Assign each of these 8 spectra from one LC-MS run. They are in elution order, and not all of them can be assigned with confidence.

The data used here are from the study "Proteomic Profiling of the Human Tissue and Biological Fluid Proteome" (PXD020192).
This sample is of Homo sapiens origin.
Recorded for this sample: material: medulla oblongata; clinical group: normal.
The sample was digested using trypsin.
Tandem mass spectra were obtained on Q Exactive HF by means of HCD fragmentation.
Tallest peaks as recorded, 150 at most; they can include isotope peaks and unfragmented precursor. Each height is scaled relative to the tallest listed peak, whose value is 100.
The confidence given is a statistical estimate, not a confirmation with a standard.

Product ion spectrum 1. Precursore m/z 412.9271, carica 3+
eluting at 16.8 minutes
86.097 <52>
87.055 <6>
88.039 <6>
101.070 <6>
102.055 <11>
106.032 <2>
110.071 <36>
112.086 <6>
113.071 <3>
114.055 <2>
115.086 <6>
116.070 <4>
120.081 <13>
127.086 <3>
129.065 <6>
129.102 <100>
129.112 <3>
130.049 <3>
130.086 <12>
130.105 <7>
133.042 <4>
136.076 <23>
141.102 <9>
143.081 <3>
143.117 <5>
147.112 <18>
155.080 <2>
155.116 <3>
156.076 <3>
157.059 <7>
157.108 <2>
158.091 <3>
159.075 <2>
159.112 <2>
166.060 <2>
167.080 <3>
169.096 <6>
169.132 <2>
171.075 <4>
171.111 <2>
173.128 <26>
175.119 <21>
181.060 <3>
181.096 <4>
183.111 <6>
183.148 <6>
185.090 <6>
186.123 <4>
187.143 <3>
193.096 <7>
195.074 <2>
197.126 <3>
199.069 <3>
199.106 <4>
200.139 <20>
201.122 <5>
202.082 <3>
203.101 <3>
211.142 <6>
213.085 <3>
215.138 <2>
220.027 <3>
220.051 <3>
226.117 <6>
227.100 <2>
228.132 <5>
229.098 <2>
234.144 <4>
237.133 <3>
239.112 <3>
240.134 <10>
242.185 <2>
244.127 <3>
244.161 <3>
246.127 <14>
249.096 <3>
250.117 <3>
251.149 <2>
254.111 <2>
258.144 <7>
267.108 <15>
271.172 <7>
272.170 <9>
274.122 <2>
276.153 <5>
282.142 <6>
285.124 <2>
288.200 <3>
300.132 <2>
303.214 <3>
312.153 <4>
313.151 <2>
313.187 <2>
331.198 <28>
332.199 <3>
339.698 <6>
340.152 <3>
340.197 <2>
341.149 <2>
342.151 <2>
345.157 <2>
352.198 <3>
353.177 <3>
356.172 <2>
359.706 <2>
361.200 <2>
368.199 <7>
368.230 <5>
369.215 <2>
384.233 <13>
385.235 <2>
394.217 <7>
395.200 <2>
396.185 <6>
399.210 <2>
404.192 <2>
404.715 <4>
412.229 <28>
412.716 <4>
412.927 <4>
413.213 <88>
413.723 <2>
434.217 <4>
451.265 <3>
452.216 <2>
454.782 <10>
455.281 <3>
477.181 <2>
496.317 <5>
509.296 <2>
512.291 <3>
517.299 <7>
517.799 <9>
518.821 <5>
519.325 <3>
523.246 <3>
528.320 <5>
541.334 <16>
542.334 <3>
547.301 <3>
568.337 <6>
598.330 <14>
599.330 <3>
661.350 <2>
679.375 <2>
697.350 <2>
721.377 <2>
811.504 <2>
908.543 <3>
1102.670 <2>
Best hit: SLKPAAKPLPSK
Probability correct: 99%
Calculated mass: 1235.7602 Da; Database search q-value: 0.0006; Organism: Homo sapiens; Observed mass: 1235.759 Da; Specificity: one end was not made by the enzyme
Labelled peaks: 129.10 -> y_1-H2O, 86.10 -> imm(L/I), 331.20 -> y_3, 173.13 -> a_2, 147.11 -> y_1, 541.33 -> y_5, 130.09 -> y_1-NH3, 240.13 -> int(PAA), 454.78 -> y_9²⁺, 271.17 -> y_5²⁺, 568.34 -> b_6, 183.11 -> b_2-H2O, 518.82 -> y_10²⁺, 368.23 -> int(KPAA), 201.12 -> b_2, 234.14 -> y_2, 412.93 -> precursor³⁺, 908.54 -> y_9, 332.20 -> y_3 M+1, 455.28 -> y_9²⁺ M+1, 542.33 -> y_5 M+1, 519.33 -> y_10²⁺ M+1, 811.50 -> y_8, 313.19 -> y_3-H2O

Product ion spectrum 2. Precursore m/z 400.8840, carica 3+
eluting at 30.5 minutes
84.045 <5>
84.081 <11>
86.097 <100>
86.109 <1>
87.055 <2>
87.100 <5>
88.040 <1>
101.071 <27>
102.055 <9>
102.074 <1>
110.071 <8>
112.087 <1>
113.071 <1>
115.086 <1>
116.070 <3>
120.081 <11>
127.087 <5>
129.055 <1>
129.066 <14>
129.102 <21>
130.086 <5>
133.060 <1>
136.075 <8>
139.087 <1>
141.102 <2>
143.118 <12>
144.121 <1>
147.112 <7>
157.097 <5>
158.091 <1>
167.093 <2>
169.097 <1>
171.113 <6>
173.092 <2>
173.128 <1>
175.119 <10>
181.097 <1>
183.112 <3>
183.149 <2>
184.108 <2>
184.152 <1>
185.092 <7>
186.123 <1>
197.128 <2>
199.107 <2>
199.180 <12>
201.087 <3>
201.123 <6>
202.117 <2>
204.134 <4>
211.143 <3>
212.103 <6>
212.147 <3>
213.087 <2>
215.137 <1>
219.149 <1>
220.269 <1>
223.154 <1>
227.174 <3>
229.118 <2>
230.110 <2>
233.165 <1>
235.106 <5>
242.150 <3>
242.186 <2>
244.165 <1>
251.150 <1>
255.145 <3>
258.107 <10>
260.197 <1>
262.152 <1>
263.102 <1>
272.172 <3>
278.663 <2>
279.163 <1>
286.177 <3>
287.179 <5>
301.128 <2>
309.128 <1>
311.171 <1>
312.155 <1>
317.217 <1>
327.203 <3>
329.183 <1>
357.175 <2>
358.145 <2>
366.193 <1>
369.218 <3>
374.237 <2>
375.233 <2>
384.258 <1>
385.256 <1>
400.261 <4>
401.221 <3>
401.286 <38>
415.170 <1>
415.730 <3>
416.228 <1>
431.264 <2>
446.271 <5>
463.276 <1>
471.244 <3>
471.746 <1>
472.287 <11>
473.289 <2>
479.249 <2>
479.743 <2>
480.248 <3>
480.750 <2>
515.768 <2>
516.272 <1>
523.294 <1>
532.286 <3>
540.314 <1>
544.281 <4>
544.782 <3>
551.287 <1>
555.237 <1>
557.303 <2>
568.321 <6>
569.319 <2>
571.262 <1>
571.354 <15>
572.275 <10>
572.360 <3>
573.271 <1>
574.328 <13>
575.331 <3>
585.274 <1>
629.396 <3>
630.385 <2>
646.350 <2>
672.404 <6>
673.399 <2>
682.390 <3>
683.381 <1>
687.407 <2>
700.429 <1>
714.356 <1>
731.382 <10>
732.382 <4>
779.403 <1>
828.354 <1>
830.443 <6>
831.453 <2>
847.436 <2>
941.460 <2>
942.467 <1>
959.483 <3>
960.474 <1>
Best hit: IGAEVYH[+57.0215]NLK
Probability correct: 75%
Observed mass: 1199.630 Da
Labelled peaks: 86.10 -> imm(L/I), 129.10 -> y_1-H2O, 143.12 -> a_2, 84.08 -> imm(K-NH3), 258.11 -> int(GAE), 731.38 -> y_5, 102.06 -> imm(E), 136.08 -> imm(Y), 110.07 -> imm(H), 147.11 -> y_1, 171.11 -> b_2, 568.32 -> y_4, 830.44 -> y_6, 130.09 -> y_1-NH3, 84.05 -> imm(E-H2O), 87.10 -> imm(L/I) M+1, 544.28 -> y_9²⁺, 732.38 -> y_5 M+1, 471.24 -> y_7-H2O²⁺, 959.48 -> y_7, 480.25 -> y_7²⁺, 242.15 -> b_3, 415.73 -> y_6²⁺, 544.78 -> y_9²⁺ M+1, 831.45 -> y_6 M+1, 374.24 -> y_3, 357.18 -> int(GAEV), 515.77 -> y_8²⁺, 242.19 -> y_2-H2O, 569.32 -> y_4 M+1, 87.06 -> imm(N), 941.46 -> b_8, 480.75 -> y_7²⁺ M+1, 260.20 -> y_2, 551.29 -> y_4-NH3, 366.19 -> y_5²⁺, 416.23 -> y_6²⁺ M+1, 571.26 -> int(VYH[+57.0215]N), 471.75 -> y_7-H2O²⁺ M+1, 516.27 -> y_8²⁺ M+1, 714.36 -> y_5-NH3, 585.27 -> int(YH[+57.0215]NL), 942.47 -> b_8 M+1, 144.12 -> a_2 M+1

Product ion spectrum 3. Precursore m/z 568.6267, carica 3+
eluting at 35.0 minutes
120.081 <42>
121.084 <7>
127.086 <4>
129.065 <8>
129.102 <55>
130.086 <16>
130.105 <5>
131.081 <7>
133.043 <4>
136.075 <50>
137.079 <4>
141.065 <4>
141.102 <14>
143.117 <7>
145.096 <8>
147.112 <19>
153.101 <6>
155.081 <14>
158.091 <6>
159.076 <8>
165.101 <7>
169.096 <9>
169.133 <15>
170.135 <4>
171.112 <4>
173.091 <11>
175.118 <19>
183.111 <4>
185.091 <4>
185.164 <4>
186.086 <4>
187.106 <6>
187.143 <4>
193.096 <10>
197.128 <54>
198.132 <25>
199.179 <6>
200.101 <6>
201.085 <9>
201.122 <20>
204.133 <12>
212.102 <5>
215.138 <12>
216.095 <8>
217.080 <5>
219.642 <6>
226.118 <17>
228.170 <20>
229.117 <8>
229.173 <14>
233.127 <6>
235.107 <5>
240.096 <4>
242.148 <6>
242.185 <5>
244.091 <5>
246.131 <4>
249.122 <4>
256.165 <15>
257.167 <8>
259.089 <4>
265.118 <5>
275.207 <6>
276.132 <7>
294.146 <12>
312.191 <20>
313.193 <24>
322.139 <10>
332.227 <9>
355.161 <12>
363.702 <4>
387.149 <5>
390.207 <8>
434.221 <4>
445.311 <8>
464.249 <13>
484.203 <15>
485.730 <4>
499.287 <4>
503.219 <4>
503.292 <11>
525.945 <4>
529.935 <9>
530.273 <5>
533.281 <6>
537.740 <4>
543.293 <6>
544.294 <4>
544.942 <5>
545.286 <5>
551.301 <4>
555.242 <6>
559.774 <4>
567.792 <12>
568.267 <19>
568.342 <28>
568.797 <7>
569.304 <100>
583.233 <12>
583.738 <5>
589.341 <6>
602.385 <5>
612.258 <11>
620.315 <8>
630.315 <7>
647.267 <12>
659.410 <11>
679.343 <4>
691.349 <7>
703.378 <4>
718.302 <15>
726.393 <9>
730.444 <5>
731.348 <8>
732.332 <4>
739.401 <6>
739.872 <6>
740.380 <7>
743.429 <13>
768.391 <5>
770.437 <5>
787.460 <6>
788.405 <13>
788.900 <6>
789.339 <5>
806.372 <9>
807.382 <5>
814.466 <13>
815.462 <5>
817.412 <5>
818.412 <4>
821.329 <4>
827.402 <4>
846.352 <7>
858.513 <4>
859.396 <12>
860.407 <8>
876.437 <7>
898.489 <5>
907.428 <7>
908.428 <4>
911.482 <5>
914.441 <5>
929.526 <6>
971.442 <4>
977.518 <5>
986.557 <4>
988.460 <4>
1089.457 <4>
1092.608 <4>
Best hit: not identified
Observed mass: 1702.858 Da

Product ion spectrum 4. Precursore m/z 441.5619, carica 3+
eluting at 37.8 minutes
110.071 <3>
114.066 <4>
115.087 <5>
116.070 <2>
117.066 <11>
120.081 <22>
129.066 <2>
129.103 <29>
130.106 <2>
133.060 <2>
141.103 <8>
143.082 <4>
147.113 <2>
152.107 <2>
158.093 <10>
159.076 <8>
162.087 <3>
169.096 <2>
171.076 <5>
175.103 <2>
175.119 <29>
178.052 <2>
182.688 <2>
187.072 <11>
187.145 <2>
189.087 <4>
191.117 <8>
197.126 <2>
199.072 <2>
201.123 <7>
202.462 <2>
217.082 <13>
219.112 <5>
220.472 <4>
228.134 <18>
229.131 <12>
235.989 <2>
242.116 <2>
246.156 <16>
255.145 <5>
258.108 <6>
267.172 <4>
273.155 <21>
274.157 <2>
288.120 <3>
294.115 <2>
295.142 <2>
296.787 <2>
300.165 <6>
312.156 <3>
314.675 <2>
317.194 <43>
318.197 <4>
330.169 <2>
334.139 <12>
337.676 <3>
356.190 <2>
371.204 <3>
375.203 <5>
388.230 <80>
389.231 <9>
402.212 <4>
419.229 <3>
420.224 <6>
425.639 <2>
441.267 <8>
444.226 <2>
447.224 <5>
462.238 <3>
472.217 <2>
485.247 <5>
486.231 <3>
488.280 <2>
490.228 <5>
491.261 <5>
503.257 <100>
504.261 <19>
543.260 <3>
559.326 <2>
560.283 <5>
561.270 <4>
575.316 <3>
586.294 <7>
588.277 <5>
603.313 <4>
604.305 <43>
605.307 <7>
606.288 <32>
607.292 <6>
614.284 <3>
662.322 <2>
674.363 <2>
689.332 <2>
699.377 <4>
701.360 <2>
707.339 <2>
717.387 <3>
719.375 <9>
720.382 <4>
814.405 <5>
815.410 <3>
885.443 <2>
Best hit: [+57.0215]-SKFADLTDAAAR
Probability correct: 75%
Observed mass: 1321.664 Da
Labelled peaks: 503.26 -> y_5, 388.23 -> y_4, 317.19 -> y_3, 604.31 -> y_6, 606.29 -> b_5, 175.12 -> y_1, 120.08 -> imm(F), 273.16 -> b_2, 504.26 -> y_5 M+1, 246.16 -> y_2, 217.08 -> int(TD), 229.13 -> y_2-NH3, 334.14 -> int(FAD), 117.07 -> a_1, 187.07 -> int(AD), 158.09 -> y_1-NH3, 389.23 -> y_4 M+1, 719.38 -> b_6, 159.08 -> int(AD-CO), 191.12 -> int(FA-CO), 605.31 -> y_6 M+1, 586.29 -> y_6-H2O, 420.22 -> b_3, 258.11 -> int(DAA), 607.29 -> b_5 M+1, 300.17 -> y_3-NH3, 814.41 -> y_8-H2O, 491.26 -> b_4, 115.09 -> int(AA-CO), 447.22 -> int(FADL), 219.11 -> int(FA), 485.25 -> y_5-H2O, 588.28 -> b_5-H2O, 255.15 -> b_2-H2O, 189.09 -> int(TD-CO), 699.38 -> y_7-H2O, 720.38 -> b_6 M+1, 143.08 -> int(AA), 402.21 -> b_3-H2O, 318.20 -> y_3 M+1, 312.16 -> int(DLT-H2O), 486.23 -> y_5-NH3, 462.24 -> int(KFAD), 815.41 -> y_8-H2O M+1, 371.20 -> y_4-NH3, 717.39 -> y_7, 288.12 -> int(TDA), 701.36 -> b_6-H2O, 885.44 -> y_9-H2O, 274.16 -> b_2 M+1, 330.17 -> int(DLT), 199.07 -> int(TD-H2O)

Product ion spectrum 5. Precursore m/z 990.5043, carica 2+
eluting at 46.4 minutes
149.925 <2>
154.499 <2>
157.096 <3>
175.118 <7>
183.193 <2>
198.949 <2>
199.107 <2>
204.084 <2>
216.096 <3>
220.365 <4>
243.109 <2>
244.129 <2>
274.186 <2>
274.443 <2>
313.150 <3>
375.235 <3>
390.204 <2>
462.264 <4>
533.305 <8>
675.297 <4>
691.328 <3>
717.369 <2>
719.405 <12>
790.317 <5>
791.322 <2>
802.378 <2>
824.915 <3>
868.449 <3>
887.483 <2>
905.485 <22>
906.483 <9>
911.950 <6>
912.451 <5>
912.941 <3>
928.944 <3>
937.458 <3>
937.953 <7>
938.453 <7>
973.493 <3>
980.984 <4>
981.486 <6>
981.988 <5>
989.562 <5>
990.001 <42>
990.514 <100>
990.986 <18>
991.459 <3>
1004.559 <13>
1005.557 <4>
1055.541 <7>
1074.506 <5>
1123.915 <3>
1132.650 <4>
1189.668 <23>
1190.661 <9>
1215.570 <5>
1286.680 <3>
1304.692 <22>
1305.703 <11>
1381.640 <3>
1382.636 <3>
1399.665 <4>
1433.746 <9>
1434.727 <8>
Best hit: GVSSSQEN[+0.9840]GKVWSVASTVR via the M+1 peak
Probability correct: 90%
Calculated mass: 1977.9756 Da; Organism: Homo sapiens; Observed mass: 1978.994 Da (M+1 peak)
Labelled peaks: 990.00 -> precursor²⁺, 1189.67 -> y_11, 1304.69 -> y_12, 905.49 -> y_8, 1004.56 -> y_9, 719.41 -> y_7, 1305.70 -> y_12 M+1, 906.48 -> y_8 M+1, 1433.75 -> y_13, 533.31 -> y_5, 175.12 -> y_1, 981.49 -> precursor-NH3²⁺, 911.95 -> y_17²⁺, 912.45 -> y_17²⁺ M+1, 981.99 -> precursor-NH3²⁺ M+1, 790.32 -> b_8, 1074.51 -> b_11, 1005.56 -> y_9 M+1, 462.26 -> y_4, 675.30 -> b_7, 980.98 -> precursor-H2O²⁺, 1132.65 -> y_10, 216.10 -> int(SQ), 157.10 -> b_2, 375.24 -> y_3, 824.92 -> y_15²⁺, 313.15 -> b_4-H2O, 1286.68 -> y_12-H2O, 868.45 -> y_16²⁺, 717.37 -> y_13²⁺, 791.32 -> b_8 M+1, 887.48 -> y_8-H2O, 274.19 -> y_2, 244.13 -> b_3

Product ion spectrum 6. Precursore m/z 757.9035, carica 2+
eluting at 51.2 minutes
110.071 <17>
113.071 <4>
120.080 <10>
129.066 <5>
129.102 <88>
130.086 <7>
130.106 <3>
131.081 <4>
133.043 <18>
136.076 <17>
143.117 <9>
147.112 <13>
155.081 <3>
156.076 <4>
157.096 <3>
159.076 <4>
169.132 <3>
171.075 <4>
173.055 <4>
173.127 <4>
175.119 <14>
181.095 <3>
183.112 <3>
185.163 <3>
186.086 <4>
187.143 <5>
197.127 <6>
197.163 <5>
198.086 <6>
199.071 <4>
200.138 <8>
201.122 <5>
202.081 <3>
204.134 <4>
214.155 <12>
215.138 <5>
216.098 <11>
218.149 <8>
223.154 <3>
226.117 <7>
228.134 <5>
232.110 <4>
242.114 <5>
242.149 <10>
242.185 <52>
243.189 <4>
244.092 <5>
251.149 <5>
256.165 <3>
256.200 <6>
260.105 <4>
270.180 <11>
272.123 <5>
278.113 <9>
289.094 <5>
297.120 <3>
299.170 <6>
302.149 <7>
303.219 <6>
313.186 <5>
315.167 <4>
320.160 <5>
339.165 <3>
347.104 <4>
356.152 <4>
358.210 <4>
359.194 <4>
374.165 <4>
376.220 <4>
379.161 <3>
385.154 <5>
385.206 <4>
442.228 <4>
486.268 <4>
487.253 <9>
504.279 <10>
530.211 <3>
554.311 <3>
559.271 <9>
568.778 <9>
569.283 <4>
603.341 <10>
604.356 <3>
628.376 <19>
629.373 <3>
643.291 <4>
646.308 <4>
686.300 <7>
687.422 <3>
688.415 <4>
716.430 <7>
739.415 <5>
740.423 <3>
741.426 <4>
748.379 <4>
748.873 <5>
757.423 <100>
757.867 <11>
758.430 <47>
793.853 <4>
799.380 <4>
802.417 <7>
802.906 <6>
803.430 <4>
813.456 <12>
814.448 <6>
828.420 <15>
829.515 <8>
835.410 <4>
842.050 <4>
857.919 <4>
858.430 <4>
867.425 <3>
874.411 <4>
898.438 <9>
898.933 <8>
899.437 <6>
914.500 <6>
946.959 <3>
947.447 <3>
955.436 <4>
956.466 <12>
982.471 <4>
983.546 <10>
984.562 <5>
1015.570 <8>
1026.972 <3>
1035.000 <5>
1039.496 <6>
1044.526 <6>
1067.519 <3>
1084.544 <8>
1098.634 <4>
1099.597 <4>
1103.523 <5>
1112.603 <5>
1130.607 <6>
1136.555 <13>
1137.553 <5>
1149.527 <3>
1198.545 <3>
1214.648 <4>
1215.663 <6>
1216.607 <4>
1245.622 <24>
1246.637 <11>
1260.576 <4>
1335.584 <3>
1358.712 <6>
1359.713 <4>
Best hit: [+57.0215]-VLDDGELLVQQTK
Probability correct: 85%
Calculated mass: 1513.7988 Da; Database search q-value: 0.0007; Organism: Homo sapiens; Observed mass: 1513.792 Da
Labelled peaks: 129.10 -> a_1, 242.19 -> a_2, 1245.62 -> y_11, 147.11 -> y_1, 270.18 -> b_2, 603.34 -> y_5, 504.28 -> y_4, 487.25 -> y_4-NH3, 829.52 -> y_7, 1015.57 -> y_9, 130.09 -> y_1-NH3, 716.43 -> y_6, 686.30 -> b_6, 1130.61 -> y_10, 1358.71 -> y_12, 1112.60 -> y_10-H2O, 359.19 -> y_3-NH3, 1359.71 -> y_12 M+1, 243.19 -> a_2 M+1, 799.38 -> b_7, 358.21 -> y_3-H2O, 376.22 -> y_3, 486.27 -> y_4-H2O, 385.21 -> b_3, 130.11 -> a_1 M+1, 157.10 -> b_1

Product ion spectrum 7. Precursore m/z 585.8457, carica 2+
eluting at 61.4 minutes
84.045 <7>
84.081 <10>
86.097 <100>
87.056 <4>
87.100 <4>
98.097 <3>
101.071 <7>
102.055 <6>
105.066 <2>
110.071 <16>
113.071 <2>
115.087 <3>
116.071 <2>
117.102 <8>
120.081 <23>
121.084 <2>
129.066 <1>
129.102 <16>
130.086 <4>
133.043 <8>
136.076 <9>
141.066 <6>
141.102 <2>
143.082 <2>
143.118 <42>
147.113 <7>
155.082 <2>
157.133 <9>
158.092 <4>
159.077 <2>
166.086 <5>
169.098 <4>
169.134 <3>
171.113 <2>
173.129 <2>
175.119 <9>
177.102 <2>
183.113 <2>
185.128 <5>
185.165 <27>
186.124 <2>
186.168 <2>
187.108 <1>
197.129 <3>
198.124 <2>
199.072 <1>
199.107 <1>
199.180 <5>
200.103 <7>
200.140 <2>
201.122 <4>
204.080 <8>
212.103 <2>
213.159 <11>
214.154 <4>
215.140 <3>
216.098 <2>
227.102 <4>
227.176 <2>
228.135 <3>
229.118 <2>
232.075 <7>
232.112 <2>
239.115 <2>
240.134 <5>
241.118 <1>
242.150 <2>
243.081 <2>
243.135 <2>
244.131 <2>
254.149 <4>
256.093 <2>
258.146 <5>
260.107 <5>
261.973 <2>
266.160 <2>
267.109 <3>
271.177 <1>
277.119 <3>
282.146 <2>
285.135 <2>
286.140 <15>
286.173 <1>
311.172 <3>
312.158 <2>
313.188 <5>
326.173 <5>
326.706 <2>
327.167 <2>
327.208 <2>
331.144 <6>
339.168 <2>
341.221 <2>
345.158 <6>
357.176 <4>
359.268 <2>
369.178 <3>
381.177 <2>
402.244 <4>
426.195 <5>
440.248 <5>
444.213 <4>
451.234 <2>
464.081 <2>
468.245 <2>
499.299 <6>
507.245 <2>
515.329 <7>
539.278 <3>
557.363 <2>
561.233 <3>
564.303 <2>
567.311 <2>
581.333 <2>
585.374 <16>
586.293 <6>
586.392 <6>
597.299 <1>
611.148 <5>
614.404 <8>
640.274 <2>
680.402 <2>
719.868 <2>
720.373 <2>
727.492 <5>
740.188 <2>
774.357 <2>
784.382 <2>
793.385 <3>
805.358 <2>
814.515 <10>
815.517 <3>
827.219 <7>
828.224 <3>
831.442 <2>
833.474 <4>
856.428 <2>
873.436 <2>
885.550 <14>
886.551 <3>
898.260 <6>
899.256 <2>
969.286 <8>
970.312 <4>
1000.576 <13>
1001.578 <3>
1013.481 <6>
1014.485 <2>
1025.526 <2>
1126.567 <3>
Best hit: [+57.0215]-LDASLVIAGVR
Probability correct: 85%
Calculated mass: 1169.6768 Da; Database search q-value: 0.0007; Organism: Homo sapiens; Observed mass: 1169.677 Da
Labelled peaks: 86.10 -> imm(L/I), 143.12 -> a_1, 286.14 -> b_2, 885.55 -> y_9, 1000.58 -> y_10, 814.52 -> y_8, 175.12 -> y_1, 614.40 -> y_6, 515.33 -> y_5, 258.15 -> a_2, 727.49 -> y_7, 426.20 -> b_4-H2O, 87.10 -> imm(L/I) M+1, 444.21 -> b_4, 357.18 -> b_3, 402.24 -> y_4, 158.09 -> y_1-NH3, 539.28 -> b_5-H2O, 228.14 -> int(AGV), 1001.58 -> y_10 M+1, 886.55 -> y_9 M+1, 815.52 -> y_8 M+1, 341.22 -> int(VIAG), 242.15 -> int(IAG), 339.17 -> b_3-H2O, 171.11 -> b_1

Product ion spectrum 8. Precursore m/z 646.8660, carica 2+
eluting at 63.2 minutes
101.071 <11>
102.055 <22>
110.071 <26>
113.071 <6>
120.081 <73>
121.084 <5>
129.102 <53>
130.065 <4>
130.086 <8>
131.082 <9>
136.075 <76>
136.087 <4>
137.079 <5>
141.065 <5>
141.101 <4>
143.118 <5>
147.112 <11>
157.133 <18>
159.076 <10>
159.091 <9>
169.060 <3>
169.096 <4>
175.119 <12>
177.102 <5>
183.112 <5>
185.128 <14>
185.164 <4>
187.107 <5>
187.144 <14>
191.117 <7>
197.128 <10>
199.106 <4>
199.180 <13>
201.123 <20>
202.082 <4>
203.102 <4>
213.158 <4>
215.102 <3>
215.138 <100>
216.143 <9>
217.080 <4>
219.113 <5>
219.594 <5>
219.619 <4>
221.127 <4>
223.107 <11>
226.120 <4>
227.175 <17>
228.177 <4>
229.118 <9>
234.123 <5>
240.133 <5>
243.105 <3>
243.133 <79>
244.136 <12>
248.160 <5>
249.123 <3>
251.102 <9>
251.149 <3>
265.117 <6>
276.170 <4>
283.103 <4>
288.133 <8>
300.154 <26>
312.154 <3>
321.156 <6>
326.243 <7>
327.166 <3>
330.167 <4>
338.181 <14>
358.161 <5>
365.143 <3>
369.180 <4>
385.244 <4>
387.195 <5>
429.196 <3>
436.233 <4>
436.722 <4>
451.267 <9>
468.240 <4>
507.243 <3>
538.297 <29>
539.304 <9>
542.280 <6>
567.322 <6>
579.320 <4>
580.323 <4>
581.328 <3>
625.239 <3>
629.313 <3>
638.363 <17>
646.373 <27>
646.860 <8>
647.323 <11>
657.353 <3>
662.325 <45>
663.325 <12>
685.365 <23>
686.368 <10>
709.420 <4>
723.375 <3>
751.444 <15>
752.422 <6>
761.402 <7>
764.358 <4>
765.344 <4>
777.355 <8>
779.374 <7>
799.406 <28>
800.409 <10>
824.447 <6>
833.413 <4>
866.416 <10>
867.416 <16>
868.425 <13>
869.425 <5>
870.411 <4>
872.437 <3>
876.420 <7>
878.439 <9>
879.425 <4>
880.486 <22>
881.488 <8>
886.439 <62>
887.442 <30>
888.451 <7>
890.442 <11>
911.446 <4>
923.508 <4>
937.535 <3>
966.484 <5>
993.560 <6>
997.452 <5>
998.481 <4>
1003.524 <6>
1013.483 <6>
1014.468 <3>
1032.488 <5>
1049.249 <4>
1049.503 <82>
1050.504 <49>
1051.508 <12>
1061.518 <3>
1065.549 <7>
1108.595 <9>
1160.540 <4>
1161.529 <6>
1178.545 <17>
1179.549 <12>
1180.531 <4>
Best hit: ALDIEIATYRK
Probability correct: 90%
Calculated mass: 1291.7136 Da; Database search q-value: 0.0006; Observed mass: 1291.717 Da; Specificity: one end was not made by the enzyme
Labelled peaks: 136.08 -> imm(Y), 129.10 -> y_1-H2O, 300.15 -> b_3, 102.06 -> imm(E), 880.49 -> y_7, 157.13 -> a_2, 638.36 -> y_5, 751.44 -> y_6, 185.13 -> b_2, 147.11 -> y_1, 1108.60 -> y_9, 881.49 -> y_7 M+1, 130.09 -> y_1-NH3, 646.86 -> precursor²⁺, 542.28 -> b_5, 567.32 -> y_4, 993.56 -> y_8, 137.08 -> imm(Y) M+1